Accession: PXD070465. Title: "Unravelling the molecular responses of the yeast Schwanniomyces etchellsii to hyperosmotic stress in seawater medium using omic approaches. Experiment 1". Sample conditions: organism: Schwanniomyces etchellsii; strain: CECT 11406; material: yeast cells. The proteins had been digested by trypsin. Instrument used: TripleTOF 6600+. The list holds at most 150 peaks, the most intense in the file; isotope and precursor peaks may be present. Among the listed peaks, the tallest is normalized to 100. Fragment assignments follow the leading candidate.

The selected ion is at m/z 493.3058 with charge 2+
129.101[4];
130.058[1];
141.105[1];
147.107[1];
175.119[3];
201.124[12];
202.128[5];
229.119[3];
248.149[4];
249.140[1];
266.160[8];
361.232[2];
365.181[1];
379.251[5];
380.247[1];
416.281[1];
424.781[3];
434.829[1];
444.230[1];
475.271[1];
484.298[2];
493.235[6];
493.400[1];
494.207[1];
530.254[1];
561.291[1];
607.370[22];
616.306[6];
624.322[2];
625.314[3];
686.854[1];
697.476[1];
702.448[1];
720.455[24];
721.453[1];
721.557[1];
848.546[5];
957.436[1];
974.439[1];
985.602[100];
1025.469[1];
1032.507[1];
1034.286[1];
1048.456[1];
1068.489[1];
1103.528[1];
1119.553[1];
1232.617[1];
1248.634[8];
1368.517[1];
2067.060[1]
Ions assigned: 175.119 = y1; 607.370 = y5; 720.455 = y6; 848.546 = y7; 424.781 = y7(2+); 266.160 = b2; 379.251 = b3; 248.149 = b2-18; 249.140 = b2-17; 361.232 = b3-18; 484.298 = precursor-18(2+); 721.453 = y6 M+1
Call: HKLPVHVR
Chance of being right: 99%
PTMs: none
Chemical formula: C45H76N16O9
Calculated mass: 984.5981 Da
Matched intensity: 31%
Observed mass: 984.597 Da